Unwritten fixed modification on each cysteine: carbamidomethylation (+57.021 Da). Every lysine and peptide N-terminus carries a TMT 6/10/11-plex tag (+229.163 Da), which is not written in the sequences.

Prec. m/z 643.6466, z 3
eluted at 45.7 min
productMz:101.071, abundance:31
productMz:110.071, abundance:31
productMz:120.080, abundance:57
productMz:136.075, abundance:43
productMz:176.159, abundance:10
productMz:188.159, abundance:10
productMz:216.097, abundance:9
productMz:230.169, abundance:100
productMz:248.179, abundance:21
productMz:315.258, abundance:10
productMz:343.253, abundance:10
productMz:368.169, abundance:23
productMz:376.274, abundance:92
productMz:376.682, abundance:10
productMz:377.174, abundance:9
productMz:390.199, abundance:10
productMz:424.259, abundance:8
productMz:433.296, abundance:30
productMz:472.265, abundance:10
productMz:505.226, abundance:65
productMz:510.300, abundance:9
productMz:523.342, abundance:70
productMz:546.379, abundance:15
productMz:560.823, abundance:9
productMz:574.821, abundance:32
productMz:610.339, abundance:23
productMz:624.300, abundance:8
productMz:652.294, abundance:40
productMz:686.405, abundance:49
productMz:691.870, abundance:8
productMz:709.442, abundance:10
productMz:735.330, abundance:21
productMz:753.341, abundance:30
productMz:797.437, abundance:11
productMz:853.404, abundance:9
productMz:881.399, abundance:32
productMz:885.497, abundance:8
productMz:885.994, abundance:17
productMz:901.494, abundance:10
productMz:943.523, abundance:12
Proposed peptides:
1) CDFTQM(ox)SQYFK (confidence 0.99)
Molecular formula: C80[13C]8H131N17[15N]2O25S2 | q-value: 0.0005 | Residues whose order the peaks leave open: S7-Q8
Fragment matches: {"immonium Q": 101.071, "immonium F": 120.080, "immonium Y": 136.075, "internal SQ": 216.097, "tag ion": 230.169, "y1": 376.274, "b1": 390.199, "b2": 505.226, "y2": 523.342, "a3": 624.300, "b3": 652.294, "y3": 686.405, "b4-H2O": 735.330, "b4": 753.341, "y4-NH3": 797.437, "a5": 853.404, "b5": 881.399, "y5": 901.494}

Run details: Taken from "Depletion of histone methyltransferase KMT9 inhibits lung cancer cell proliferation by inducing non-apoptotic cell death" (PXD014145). Sample origin: Homo sapiens. Sample details: strain: A549; material: cells; time: 3 days after transfection; medium: DMEM with 10% fetal calf serum; mixed conditions: siControl and siKMT9alpha knock-down, 4 replicates each. Digested with trypsin. Spectra from Q Exactive, fragmentation method HCD.